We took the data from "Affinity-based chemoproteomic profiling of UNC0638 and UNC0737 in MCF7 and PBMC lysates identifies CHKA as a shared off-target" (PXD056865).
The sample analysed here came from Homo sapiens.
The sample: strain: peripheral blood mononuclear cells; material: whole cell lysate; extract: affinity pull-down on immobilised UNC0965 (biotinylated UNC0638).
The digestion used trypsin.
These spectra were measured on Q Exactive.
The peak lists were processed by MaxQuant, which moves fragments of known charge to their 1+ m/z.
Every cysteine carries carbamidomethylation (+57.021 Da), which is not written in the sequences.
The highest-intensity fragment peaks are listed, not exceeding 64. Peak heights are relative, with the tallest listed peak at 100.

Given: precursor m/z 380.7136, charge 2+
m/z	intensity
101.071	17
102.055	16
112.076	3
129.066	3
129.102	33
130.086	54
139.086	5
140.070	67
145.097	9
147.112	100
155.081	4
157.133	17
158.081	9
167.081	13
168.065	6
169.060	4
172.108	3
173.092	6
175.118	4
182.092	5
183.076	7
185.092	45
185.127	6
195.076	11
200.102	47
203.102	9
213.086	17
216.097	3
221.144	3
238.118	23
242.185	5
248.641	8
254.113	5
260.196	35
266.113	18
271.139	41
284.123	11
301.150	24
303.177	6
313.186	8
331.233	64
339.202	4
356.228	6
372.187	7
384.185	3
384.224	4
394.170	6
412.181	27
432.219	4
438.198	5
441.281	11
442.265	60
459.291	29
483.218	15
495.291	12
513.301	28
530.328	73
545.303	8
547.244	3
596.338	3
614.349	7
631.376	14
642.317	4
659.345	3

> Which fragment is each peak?
  147.112 y1
  530.328 y5
  331.233 y3
  442.265 y4-NH3
  130.086 y1-NH3
  200.102 int. AQ
  271.139 int. AQA
  260.196 y2
  129.102 y1-H2O
  459.291 y4
  513.301 y5-NH3
  412.181 b4-H2O
  301.150 int. TAQ
  101.071 immonium Q
  213.086 b2-H2O
  157.133 int. AI-CO
  102.055 a1
  483.218 b5-H2O
  631.376 y6
  441.281 y4-H2O
  284.123 b3-H2O
  203.102 a2
  145.097 int. TA-CO
  313.186 int. QAI
  614.349 y6-NH3
  372.187 int. TAQA
  173.092 int. TA
  185.127 int. AI
  242.185 y2-H2O
  155.081 int. TA-H2O
  384.224 int. AQAI
  172.108 int. AQ-CO

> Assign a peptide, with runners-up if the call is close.
ETAQAIK
Confidence: 85%
Alternative assignments: ETAQALK 15%

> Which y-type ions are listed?
y1, y2, y3, y4, y5 and y6.

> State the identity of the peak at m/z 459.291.
m/z 459.291 is labelled y4, which refers to the last 4 residues (QAIK), charge 1+.

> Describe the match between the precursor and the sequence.
Calculation gives m/z 380.7136, hence an error of 0.0 ppm.

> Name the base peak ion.
The ion observed at m/z 147.112 is y1. It represents the last residue (K), charge 1+.